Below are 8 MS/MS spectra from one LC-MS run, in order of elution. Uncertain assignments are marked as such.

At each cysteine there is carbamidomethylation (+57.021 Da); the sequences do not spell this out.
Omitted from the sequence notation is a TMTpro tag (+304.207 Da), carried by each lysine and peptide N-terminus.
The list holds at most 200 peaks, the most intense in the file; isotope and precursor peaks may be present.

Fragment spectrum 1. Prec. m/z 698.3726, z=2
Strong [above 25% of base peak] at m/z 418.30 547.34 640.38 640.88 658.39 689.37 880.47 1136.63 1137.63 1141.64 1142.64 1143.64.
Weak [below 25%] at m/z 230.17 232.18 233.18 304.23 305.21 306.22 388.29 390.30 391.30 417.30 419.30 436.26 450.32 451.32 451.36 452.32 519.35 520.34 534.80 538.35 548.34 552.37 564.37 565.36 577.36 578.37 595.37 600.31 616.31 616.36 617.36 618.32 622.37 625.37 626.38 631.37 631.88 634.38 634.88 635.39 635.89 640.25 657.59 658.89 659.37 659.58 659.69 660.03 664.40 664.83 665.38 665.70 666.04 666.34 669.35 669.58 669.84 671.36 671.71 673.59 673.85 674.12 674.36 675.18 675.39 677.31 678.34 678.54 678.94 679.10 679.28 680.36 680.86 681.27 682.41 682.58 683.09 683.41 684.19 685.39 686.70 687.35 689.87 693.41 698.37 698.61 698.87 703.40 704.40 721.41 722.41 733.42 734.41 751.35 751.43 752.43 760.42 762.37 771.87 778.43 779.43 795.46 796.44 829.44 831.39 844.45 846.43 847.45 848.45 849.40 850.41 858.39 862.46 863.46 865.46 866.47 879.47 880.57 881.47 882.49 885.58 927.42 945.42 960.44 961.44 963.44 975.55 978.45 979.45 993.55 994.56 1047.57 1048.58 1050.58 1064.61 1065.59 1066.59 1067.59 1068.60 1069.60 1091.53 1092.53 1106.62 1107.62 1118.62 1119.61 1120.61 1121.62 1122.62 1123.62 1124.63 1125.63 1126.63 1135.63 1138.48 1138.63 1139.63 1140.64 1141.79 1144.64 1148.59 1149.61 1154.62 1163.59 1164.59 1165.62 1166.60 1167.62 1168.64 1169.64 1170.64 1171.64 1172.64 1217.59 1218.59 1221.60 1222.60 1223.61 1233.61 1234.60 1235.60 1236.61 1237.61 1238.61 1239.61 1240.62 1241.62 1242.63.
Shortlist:
1. LESS[+79.9663]GSK	possible
2. LESSGS[+79.9663]K	unlikely
3. LES[+79.9663]SGSK	unlikely
Protein's organism: Plasmodium falciparum
Fragment annotation (best match): 880.47 (y6-98) | 418.30 (b1) | 547.34 (b2) | 689.37 (precursor-18(2+)) | 751.43 (y5-98) | 698.37 (precursor(2+)) | 451.32 (y1) | 634.38 (b3) | 847.45 (b6-98) | 616.36 (b3-18) | 390.30 (a1) | 698.87 (precursor(2+) isotope) | 689.87 (precursor-18(2+) isotope) | 881.47 (y6-98 isotope) | 849.40 (y5) | 664.40 (y4-98) | 577.36 (y3-18) | 305.21 (cleaved tag) | 595.37 (y3) | 635.39 (b3 isotope) | 752.43 (y5-98 isotope) | 538.35 (y2) | 520.34 (y2-18) | 960.44 (y6-18) | 548.34 (b2 isotope) | 848.45 (b6-98 isotope) | 703.40 (b4-98) | 419.30 (b1 isotope) | 760.42 (b5-98) | 452.32 (y1 isotope) | 617.36 (b3-18 isotope) | 978.45 (y6) | 519.35 (a2) | 927.42 (b6-18) | 831.39 (y5-18) | 945.42 (b6) | 762.37 (y4) | 850.41 (y5 isotope) | 704.40 (b4-98 isotope) | 979.45 (y6 isotope) | 858.39 (b5) | 578.37 (y3-18 isotope) | 961.44 (y6-18 isotope) | 391.30 (a1 isotope) | 306.22 (cleaved tag isotope)

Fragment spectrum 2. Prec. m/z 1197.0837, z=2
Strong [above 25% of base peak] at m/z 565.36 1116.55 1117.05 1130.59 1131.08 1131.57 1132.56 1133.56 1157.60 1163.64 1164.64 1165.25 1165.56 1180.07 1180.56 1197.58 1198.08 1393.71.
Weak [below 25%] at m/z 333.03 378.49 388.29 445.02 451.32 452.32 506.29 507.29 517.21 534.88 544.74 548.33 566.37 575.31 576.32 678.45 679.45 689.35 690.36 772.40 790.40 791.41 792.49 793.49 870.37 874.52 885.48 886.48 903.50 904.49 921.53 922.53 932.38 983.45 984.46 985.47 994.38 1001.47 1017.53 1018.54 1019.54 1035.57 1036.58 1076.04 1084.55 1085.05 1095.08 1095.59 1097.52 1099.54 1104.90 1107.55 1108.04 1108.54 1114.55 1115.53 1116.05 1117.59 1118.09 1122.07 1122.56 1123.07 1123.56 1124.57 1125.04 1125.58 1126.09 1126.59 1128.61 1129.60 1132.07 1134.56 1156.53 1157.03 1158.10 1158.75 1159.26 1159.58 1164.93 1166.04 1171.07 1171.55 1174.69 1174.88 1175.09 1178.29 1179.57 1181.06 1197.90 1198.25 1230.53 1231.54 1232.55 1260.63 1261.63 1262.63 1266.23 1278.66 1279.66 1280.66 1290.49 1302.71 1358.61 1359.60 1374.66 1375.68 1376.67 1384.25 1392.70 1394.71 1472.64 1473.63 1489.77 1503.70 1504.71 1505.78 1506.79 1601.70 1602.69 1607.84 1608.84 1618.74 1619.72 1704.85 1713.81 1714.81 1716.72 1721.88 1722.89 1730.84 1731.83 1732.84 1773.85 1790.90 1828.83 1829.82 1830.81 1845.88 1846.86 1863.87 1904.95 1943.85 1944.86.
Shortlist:
1. SNS[+79.9663]NTINDQNENINK	probable
Precursor error: +0.5 ppm
Protein's organism: Plasmodium falciparum
Fragment annotation: 1164.64 (y7 isotope) | 1133.56 (b8-98 isotope) | 1163.64 (y7) | 1393.71 (y9 isotope) | 565.36 (y2) | 1132.56 (b8-98) | 1392.70 (y9) | 792.49 (y4) | 1230.53 (b8) | 451.32 (y1) | 1231.54 (b8 isotope) | 983.45 (b6-18) | 1279.66 (y8 isotope) | 1035.57 (y6) | 575.31 (b3-98) | 1375.68 (y9-17) | 1504.71 (b11-98 isotope) | 1278.66 (y8) | 1036.58 (y6 isotope) | 793.49 (y4 isotope) | 1376.67 (y9-17 isotope) | 1134.56 (b8-98 2nd isotope) | 566.37 (y2 isotope) | 1828.83 (b13) | 1018.54 (b7-98 isotope) | 1394.71 (y9 2nd isotope) | 903.50 (b6-98) | 904.49 (b6-98 isotope) | 1017.53 (b7-98) | 984.46 (b6-18 isotope) | 921.53 (y5) | 678.45 (y3) | 506.29 (b2) | 1358.61 (b9) | 1261.63 (y8-17) | 1506.79 (y10 isotope) | 1503.70 (b11-98) | 1505.78 (y10) | 1359.60 (b9 isotope) | 689.35 (b4-98) | 870.37 (b5-18) | 1019.54 (b7-98 2nd isotope) | 1473.63 (b10 isotope) | 1260.63 (b9-98) | 790.40 (b5-98) | 679.45 (y3 isotope) | 1262.63 (y8-17 isotope) | 1601.70 (b11) | 507.29 (b2 isotope) | 1730.84 (b13-98) | 452.32 (y1 isotope) | 690.36 (b4-98 isotope) | 1232.55 (b8 2nd isotope) | 1374.66 (b10-98) | 791.41 (b5-98 isotope) | 1472.64 (b10) | 1280.66 (y8 2nd isotope) | 548.33 (y2-17) | 1001.47 (b6) | 576.32 (b3-98 isotope)

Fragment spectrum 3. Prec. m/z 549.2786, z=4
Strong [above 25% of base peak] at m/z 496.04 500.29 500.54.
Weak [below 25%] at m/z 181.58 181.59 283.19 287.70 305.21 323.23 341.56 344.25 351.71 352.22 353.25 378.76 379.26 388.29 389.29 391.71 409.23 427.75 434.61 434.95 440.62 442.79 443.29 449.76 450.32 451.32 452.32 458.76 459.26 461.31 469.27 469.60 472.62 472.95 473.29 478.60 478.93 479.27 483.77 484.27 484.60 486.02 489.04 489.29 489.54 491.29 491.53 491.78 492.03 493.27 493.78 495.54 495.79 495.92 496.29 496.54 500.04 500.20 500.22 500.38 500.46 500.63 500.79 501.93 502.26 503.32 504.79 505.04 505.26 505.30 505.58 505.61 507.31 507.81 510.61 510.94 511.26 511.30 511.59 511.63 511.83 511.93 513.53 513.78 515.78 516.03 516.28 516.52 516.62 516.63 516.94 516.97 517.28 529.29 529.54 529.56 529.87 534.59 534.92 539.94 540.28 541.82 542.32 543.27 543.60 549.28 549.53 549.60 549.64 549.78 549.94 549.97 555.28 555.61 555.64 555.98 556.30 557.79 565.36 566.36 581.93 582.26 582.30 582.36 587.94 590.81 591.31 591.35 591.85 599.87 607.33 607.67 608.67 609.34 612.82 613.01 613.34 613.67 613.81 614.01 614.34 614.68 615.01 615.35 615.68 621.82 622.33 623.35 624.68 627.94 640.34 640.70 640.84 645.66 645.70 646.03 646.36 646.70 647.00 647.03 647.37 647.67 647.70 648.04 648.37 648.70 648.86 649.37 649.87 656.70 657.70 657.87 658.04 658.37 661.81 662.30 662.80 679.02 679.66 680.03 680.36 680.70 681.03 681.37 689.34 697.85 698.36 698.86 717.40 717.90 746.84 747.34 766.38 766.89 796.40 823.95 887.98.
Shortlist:
1. IRLS[+79.9663]QES[+79.9663]VDHNK	probable
Precursor error: +0.5 ppm
Protein's organism: Plasmodium falciparum
Fragment annotation: 565.36 (y2) | 697.85 (b9-98(2+)) | 451.32 (y1) | 351.71 (y3(2+)) | 698.36 (b9-98(2+) isotope) | 378.76 (b4-98(2+)) | 549.28 (precursor(4+)) | 590.81 (b7-98(2+)) | 458.76 (y5(2+)) | 549.53 (precursor(4+) isotope) | 493.27 (y6-98(2+)) | 640.34 (b8-98(2+)) | 305.21 (cleaved tag) | 746.84 (b9(2+)) | 352.22 (y3(2+) isotope) | 442.79 (b5-98(2+)) | 556.30 (b6(2+)) | 452.32 (y1 isotope) | 698.86 (b9-98(2+) 2nd isotope) | 379.26 (b4-98(2+) isotope) | 662.30 (y8-17(2+)) | 581.93 (b11(3+)) | 409.23 (y4(2+)) | 287.70 (b2(2+)) | 747.34 (b9(2+) isotope) | 449.76 (y5-18(2+)) | 591.31 (b7-98(2+) isotope) | 766.38 (b10-98(2+)) | 507.31 (b6-98(2+)) | 549.78 (precursor(4+) 2nd isotope) | 621.82 (y8-98(2+)) | 427.75 (b4(2+)) | 766.89 (b10-98(2+) isotope) | 459.26 (y5(2+) isotope) | 661.81 (y8-18(2+)) | 443.29 (b5-98(2+) isotope) | 344.25 (b3(2+)) | 582.26 (b11(3+) isotope) | 493.78 (y6-98(2+) isotope) | 640.84 (b8-98(2+) isotope) | 507.81 (b6-98(2+) isotope) | 662.80 (y8-17(2+) isotope) | 557.79 (y7-98(2+)) | 283.19 (y2(2+))

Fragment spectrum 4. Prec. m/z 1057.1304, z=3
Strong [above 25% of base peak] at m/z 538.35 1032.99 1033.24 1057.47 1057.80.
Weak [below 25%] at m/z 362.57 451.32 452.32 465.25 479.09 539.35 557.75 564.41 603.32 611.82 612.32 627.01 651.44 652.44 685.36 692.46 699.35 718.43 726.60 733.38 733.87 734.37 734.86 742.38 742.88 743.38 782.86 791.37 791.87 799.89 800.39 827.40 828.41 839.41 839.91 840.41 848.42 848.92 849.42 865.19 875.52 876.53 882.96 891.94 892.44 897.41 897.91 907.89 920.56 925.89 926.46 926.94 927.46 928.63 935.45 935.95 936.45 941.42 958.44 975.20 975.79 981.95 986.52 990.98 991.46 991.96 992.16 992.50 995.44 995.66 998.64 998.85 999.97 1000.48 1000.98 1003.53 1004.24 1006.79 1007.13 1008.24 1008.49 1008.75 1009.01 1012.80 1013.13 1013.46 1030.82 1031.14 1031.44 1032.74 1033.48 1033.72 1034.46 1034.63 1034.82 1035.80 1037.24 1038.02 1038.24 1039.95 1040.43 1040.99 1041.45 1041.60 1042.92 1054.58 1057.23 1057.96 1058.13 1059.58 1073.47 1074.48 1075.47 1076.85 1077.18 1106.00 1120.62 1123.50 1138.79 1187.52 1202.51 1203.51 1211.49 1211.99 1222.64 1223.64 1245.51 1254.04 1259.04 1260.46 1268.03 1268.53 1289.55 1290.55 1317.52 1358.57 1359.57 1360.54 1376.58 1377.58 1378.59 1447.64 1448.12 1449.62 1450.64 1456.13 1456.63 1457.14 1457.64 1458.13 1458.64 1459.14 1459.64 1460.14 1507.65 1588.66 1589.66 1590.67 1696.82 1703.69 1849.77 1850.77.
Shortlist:
1. CSFQMDESSPDNFYS[+79.9663]DSHLSK	probable
2. CSFQMDESSPDNFYSDS[+79.9663]HLSK	unlikely
Precursor error: -0.3 ppm
Protein's organism: Plasmodium falciparum
Fragment annotation (best match): 538.35 (y2) | 848.92 (y12-98(2+) isotope) | 1073.47 (b6) | 1376.58 (b9) | 1202.51 (b7) | 1589.66 (b11 isotope) | 451.32 (y1) | 1074.48 (b6 isotope) | 742.38 (y10-98(2+)) | 742.88 (y10-98(2+) isotope) | 848.42 (y12-98(2+)) | 1377.58 (b9 isotope) | 651.44 (y3) | 827.40 (b4) | 1588.66 (b11) | 1203.51 (b7 isotope) | 791.87 (y10(2+) isotope) | 1358.57 (b9-18) | 999.97 (y15-98(2+)) | 1359.57 (b9-18 isotope) | 849.42 (y12-98(2+) 2nd isotope) | 1223.64 (y8-98 isotope) | 897.91 (y12(2+) isotope) | 1289.55 (b8) | 935.95 (y14-98(2+) isotope) | 958.44 (b5) | 1222.64 (y8-98) | 791.37 (y10(2+)) | 875.52 (y5) | 1590.67 (b11 2nd isotope) | 1000.48 (y15-98(2+) isotope) | 935.45 (y14-98(2+)) | 1290.55 (b8 isotope) | 892.44 (y13-98(2+) isotope) | 1059.58 (y7-98) | 828.41 (b4 isotope) | 1378.59 (b9 2nd isotope) | 1000.98 (y15-98(2+) 2nd isotope) | 876.53 (y5 isotope) | 1075.47 (b6 2nd isotope) | 891.94 (y13-98(2+)) | 611.82 (y8-98(2+)) | 897.41 (y12(2+)) | 699.35 (b3) | 1039.95 (y15-18(2+)) | 1850.77 (b13 isotope) | 539.35 (y2 isotope) | 452.32 (y1 isotope) | 652.44 (y3 isotope) | 800.39 (y11-98(2+) isotope) | 465.25 (b1) | 941.42 (b5-17) | 1849.77 (b13) | 936.45 (y14-98(2+) 2nd isotope) | 612.32 (y8-98(2+) isotope) | 743.38 (y10-98(2+) 2nd isotope) | 799.89 (y11-98(2+)) | 685.36 (y9-98(2+))

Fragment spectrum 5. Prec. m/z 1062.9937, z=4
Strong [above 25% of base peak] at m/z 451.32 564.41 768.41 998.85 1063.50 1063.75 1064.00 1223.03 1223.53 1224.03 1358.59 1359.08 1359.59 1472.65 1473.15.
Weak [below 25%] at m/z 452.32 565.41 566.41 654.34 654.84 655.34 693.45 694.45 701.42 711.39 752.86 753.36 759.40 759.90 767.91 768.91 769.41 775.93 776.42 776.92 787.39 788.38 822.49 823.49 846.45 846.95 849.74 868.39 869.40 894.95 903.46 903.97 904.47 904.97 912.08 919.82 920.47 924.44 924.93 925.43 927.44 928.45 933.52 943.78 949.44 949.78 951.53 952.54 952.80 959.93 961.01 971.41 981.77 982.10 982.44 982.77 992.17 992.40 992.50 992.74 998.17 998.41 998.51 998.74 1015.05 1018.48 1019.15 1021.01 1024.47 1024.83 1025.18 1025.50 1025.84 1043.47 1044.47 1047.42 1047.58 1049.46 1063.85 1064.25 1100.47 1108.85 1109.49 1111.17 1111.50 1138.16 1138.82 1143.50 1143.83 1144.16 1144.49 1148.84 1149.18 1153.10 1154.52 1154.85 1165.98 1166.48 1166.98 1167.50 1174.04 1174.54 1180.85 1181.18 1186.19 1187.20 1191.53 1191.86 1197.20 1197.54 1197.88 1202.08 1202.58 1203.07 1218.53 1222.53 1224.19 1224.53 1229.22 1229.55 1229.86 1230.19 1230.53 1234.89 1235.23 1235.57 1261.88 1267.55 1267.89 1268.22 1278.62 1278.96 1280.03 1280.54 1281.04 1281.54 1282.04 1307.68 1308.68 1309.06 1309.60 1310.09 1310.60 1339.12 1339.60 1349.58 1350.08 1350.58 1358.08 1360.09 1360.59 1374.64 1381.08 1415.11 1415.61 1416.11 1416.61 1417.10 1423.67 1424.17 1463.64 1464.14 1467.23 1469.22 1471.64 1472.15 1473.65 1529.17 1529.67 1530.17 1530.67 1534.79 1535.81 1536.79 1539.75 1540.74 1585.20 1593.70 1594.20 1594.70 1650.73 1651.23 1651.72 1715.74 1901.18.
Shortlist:
1. ESNYEDPHLNACLSDS[+79.9663]NIDGVNINQNEEELK	unlikely
2. ESNYEDPHLNACLS[+79.9663]DSNIDGVNINQNEEELK	unlikely
3. ESNY[+79.9663]EDPHLNACLSDSNIDGVNINQNEEELK	unlikely
Protein's organism: Plasmodium falciparum
Fragment annotation (best match): 451.32 (y1) | 564.41 (y2) | 768.41 (y10(2+) isotope) | 767.91 (y10(2+)) | 903.97 (y13(2+) isotope) | 1281.04 (b19(2+) 2nd isotope) | 693.45 (y3) | 822.49 (y4) | 1280.54 (b19(2+) isotope) | 1358.08 (b21(2+)) | 1307.68 (y8) | 565.41 (y2 isotope) | 903.46 (y13(2+)) | 1281.54 (b19(2+) 3rd isotope) | 452.32 (y1 isotope) | 823.49 (y4 isotope) | 904.47 (y13(2+) 2nd isotope) | 768.91 (y10(2+) 2nd isotope) | 654.34 (y8(2+)) | 694.45 (y3 isotope) | 951.53 (y5) | 927.44 (b5) | 1416.11 (b22(2+) 2nd isotope) | 1308.68 (y8 isotope) | 1166.98 (b17(2+) 2nd isotope) | 654.84 (y8(2+) isotope) | 1415.61 (b22(2+) isotope) | 1416.61 (b22(2+) 3rd isotope) | 1166.48 (b17(2+) isotope) | 1222.53 (b18(2+)) | 1024.47 (b6-18) | 1280.03 (b19(2+)) | 952.54 (y5 isotope) | 904.97 (y13(2+) 3rd isotope) | 759.90 (y10-17(2+) isotope) | 928.45 (b5 isotope) | 1471.64 (b23(2+)) | 924.44 (b13(2+)) | 759.40 (y10-17(2+)) | 1415.11 (b22(2+)) | 655.34 (y8(2+) 2nd isotope) | 1534.79 (y10) | 769.41 (y10(2+) 3rd isotope) | 894.95 (y13-17(2+)) | 1165.98 (b17(2+)) | 566.41 (y2 2nd isotope) | 933.52 (y5-18)

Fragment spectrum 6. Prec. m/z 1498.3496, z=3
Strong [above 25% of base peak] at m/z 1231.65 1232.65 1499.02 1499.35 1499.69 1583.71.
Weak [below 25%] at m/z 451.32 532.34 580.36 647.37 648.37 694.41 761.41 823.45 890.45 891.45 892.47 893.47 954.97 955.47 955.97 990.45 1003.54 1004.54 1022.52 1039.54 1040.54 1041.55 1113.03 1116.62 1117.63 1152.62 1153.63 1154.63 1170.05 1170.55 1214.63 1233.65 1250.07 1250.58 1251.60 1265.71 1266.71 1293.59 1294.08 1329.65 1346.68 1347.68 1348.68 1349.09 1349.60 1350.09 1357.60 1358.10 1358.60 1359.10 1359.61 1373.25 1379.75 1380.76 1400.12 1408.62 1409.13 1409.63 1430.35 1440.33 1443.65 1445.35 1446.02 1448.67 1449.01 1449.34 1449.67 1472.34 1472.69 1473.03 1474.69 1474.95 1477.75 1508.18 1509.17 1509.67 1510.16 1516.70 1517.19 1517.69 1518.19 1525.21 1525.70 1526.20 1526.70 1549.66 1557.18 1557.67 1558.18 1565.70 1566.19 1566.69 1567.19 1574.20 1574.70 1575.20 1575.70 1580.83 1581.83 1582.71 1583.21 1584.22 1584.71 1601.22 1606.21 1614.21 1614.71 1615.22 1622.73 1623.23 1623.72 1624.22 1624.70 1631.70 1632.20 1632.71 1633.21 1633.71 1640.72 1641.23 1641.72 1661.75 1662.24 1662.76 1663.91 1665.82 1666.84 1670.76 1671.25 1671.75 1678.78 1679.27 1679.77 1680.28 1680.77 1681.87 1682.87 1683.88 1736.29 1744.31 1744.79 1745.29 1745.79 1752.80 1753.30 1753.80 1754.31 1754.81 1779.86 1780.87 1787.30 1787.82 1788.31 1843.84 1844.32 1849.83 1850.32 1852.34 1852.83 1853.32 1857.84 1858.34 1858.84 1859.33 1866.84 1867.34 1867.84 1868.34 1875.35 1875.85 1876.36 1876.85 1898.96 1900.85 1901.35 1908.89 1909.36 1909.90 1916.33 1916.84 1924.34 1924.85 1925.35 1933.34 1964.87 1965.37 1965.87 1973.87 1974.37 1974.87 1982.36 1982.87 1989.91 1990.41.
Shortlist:
1. NIDNELIDDRYNESNNNCSETSNNLLFS[+79.9663]ENEK	confident
Precursor error: +0.2 ppm
Protein's organism: Plasmodium falciparum
Fragment annotation: 1231.65 (b8) | 1232.65 (b8 isotope) | 1346.68 (b9) | 1575.20 (y23(2+) 2nd isotope) | 1039.54 (y6-98) | 1347.68 (b9 isotope) | 647.37 (b3) | 1040.54 (y6-98 isotope) | 1566.69 (b24(2+) 2nd isotope) | 1152.62 (y7-98) | 1632.71 (y24(2+) 2nd isotope) | 1574.70 (y23(2+) isotope) | 1867.34 (y28(2+) isotope) | 1233.65 (b8 2nd isotope) | 1867.84 (y28(2+) 2nd isotope) | 1575.70 (y23(2+) 3rd isotope) | 1633.21 (y24(2+) 3rd isotope) | 1566.19 (b24(2+) isotope) | 1153.63 (y7-98 isotope) | 892.47 (y5-98) | 1866.84 (y28(2+)) | 648.37 (b3 isotope) | 1116.62 (b7) | 1348.68 (b9 2nd isotope) | 890.45 (b5) | 891.45 (b5 isotope) | 1567.19 (b24(2+) 3rd isotope) | 1565.70 (b24(2+)) | 1574.20 (y23(2+)) | 1557.67 (b24-17(2+) isotope) | 1909.90 (y13 isotope) | 1003.54 (b6) | 955.47 (b13(2+) isotope) | 694.41 (y3) | 1558.18 (b24-17(2+) 2nd isotope) | 1632.20 (y24(2+) isotope) | 1682.87 (y12-98 isotope) | 955.97 (b13(2+) 2nd isotope) | 1117.63 (b7 isotope) | 1266.71 (y8-98 isotope) | 1214.63 (b8-17) | 1265.71 (y8-98) | 1380.76 (y9-98 isotope) | 1041.55 (y6-98 2nd isotope) | 1379.75 (y9-98) | 823.45 (y4) | 893.47 (y5-98 isotope) | 1681.87 (y12-98) | 1154.63 (y7-98 2nd isotope) | 954.97 (b13(2+)) | 1349.60 (b20-17(2+) isotope) | 1557.18 (b24-17(2+)) | 451.32 (y1) | 1908.89 (y13) | 1868.34 (y28(2+) 3rd isotope) | 1004.54 (b6 isotope) | 761.41 (b4) | 1580.83 (y11-98) | 1631.70 (y24(2+)) | 1581.83 (y11-98 isotope) | 1665.82 (b11) | 1582.71 (y24-98(2+)) | 532.34 (b2) | 1357.60 (b20(2+)) | 990.45 (y5) | 1329.65 (b9-17) | 1349.09 (b20-17(2+)) | 1683.88 (y12-98 2nd isotope) | 1525.21 (y23-98(2+)) | 580.36 (y2)

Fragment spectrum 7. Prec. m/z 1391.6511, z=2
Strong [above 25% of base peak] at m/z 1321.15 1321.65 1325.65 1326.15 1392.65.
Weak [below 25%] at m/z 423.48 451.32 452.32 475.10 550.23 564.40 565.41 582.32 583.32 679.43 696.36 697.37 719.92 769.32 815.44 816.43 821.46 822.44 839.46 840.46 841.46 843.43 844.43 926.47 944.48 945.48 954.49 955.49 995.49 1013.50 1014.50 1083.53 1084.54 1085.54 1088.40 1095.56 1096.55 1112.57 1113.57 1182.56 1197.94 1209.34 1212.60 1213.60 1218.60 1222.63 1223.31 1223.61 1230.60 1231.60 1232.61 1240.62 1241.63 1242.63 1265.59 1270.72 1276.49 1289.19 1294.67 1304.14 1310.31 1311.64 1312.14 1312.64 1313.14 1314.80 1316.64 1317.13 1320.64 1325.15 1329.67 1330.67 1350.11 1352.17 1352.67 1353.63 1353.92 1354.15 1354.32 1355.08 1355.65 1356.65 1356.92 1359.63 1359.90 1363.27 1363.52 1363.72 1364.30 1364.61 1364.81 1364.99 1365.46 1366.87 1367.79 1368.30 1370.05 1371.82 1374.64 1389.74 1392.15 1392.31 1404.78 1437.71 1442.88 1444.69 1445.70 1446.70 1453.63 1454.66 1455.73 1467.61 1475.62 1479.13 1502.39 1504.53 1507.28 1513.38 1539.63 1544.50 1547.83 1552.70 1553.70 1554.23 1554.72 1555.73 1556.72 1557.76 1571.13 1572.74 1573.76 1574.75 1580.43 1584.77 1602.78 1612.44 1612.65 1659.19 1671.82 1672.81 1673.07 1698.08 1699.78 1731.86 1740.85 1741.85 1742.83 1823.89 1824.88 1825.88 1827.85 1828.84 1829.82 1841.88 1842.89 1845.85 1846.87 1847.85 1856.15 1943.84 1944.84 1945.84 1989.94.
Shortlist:
1. NYNFTS[+79.9663]VQDVFEDCDIK	confident
Precursor error: +0.8 ppm
Protein's organism: Plasmodium falciparum
Fragment annotation: 839.46 (y4) | 1312.64 (y8-17) | 564.40 (y2) | 1230.60 (y7) | 1231.60 (y7 isotope) | 843.43 (b4) | 451.32 (y1) | 954.49 (y5) | 1329.67 (y8) | 1083.53 (y6) | 1112.57 (b7-98) | 844.43 (b4 isotope) | 840.46 (y4 isotope) | 1013.50 (b6-98) | 1113.57 (b7-98 isotope) | 696.36 (b3) | 944.48 (b5) | 1330.67 (y8 isotope) | 1573.76 (y10 isotope) | 1084.54 (y6 isotope) | 1014.50 (b6-98 isotope) | 1672.81 (y11 isotope) | 565.41 (y2 isotope) | 955.49 (y5 isotope) | 1356.65 (b9-98 isotope) | 1842.89 (y13-98 isotope) | 1444.69 (y9) | 1355.65 (b9-98) | 1453.63 (b9) | 1552.70 (b10) | 1671.82 (y11) | 1240.62 (b8-98) | 1232.61 (y7 2nd isotope) | 1572.74 (y10) | 1740.85 (y12-98) | 1943.84 (b13) | 945.48 (b5 isotope) | 815.44 (a4) | 582.32 (b2) | 1574.75 (y10 2nd isotope) | 452.32 (y1 isotope) | 1241.63 (b8-98 isotope) | 1841.88 (y13-98) | 1699.78 (b11) | 1845.85 (b13-98) | 926.47 (b5-18) | 1213.60 (y7-18 isotope) | 697.37 (b3 isotope) | 583.32 (b2 isotope) | 822.44 (y4-17) | 679.43 (y3) | 1212.60 (y7-18) | 1242.63 (b8-98 2nd isotope) | 1085.54 (y6 2nd isotope)

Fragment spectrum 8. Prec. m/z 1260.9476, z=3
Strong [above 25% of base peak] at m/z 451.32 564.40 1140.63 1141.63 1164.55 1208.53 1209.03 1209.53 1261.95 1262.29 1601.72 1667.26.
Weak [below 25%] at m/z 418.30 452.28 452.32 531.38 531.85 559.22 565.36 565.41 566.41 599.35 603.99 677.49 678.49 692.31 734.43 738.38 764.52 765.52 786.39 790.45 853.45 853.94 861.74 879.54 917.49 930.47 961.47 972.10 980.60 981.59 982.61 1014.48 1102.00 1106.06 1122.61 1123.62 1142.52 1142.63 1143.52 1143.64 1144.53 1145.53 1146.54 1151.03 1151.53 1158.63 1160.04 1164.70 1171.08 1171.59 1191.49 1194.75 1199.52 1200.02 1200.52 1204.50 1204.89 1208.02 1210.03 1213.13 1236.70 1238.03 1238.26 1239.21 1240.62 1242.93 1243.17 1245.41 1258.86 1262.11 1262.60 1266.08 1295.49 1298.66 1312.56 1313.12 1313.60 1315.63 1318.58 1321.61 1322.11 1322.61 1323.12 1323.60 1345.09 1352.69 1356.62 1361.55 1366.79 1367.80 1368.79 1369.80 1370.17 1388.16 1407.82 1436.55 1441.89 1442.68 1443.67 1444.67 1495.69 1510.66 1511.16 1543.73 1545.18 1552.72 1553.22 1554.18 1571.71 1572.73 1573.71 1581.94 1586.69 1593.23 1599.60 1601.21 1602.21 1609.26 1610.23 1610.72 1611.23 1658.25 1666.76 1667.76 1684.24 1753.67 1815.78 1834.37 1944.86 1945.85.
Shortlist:
1. IISS[+79.9663]DNELGEENEEEENVIICTDSILK	possible
2. IIS[+79.9663]SDNELGEENEEEENVIICTDSILK	possible
Protein's organism: Plasmodium falciparum
Fragment annotation (best match): 564.40 (y2) | 1140.63 (y7) | 1141.63 (y7 isotope) | 451.32 (y1) | 1142.63 (y7 2nd isotope) | 565.41 (y2 isotope) | 1366.79 (y9) | 452.32 (y1 isotope) | 764.52 (y4) | 1444.67 (b10 2nd isotope) | 980.60 (y6) | 981.59 (y6 isotope) | 1143.52 (b7) | 1443.67 (b10 isotope) | 1571.71 (b11) | 1158.63 (b8-98) | 1145.53 (b7 2nd isotope) | 1143.64 (y7 3rd isotope) | 1144.53 (b7 isotope) | 765.52 (y4 isotope) | 1122.61 (y7-18) | 1573.71 (y24-17(2+)) | 1442.68 (b10) | 1123.62 (y7-18 isotope) | 677.49 (y3) | 566.41 (y2 2nd isotope) | 531.38 (b2) | 418.30 (b1) | 1236.70 (y8-17) | 790.45 (y11(2+)) | 879.54 (y5) | 1014.48 (b6)

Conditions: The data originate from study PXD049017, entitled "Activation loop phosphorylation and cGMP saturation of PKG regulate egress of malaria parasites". Biological source: Plasmodium falciparum 3D7. The sample: strain: 3D7; material: schizonts; treatment: compound 2 for 2 h then washout for 15 min; extract: phosphopeptides (SMOAC TiO2 and Fe-NTA), high pH reversed-phase fraction; tmt mix: PKG-GFP control, pkg T695A and pkg T695E lines (rapamycin treated), 3 biological x 2 technical replicates; fraction: 4. Proteins were subjected to digestion with trypsin. Spectra from Orbitrap Eclipse, fragmentation method CID.